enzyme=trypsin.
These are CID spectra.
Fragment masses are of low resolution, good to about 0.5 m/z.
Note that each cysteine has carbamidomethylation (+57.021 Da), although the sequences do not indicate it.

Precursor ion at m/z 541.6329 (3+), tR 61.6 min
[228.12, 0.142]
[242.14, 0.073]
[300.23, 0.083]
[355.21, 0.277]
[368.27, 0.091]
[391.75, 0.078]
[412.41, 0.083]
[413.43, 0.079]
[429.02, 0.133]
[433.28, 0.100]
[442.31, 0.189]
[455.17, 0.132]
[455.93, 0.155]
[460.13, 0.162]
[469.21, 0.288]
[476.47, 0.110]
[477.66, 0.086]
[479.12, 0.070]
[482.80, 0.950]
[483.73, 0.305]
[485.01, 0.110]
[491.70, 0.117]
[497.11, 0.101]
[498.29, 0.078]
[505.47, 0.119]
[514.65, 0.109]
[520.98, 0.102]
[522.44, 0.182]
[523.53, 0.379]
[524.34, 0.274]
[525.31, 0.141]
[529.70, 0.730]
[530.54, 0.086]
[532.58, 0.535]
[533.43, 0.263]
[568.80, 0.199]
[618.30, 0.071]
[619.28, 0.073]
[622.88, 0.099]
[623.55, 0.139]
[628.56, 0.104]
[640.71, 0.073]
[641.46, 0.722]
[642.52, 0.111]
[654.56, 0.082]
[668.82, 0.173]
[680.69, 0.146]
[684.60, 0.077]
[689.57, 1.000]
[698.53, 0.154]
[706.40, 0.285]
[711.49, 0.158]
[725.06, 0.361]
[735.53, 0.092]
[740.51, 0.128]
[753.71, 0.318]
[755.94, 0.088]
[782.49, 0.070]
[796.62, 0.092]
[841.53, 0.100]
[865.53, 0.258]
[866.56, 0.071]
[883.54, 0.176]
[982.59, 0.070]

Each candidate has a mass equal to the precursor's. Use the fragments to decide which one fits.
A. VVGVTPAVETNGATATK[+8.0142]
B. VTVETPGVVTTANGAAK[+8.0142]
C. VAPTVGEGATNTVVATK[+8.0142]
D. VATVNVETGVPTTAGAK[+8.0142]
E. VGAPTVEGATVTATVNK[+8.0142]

Answer: E
In terms of matched b and y ions, the counts are 3 for A, 7 for B, 8 for C, 4 for D and 14 for E.

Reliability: 0.99
Ion assignments: y3 +VNK[+8.0142] = 368.27, y4 +T = 469.21, y6 +TA = 641.46, y7 +V = 740.51, y8 +T = 841.53, y14++ = 698.53, b3 +VGA = 228.12, b7 = 654.56, b8 +G = 711.49, b9 +A = 782.49, b9++ = 391.75, b10 +T = 883.54, b10++ = 442.31, b11 +V = 982.59, b14++ +TAT = 628.56, y5-H2O = 522.44, y14-H2O++ = 689.57, y16-H2O++ = 753.71, b11-H2O++ = 482.80, b14-H2O++ = 619.28, y6 M+1 = 642.52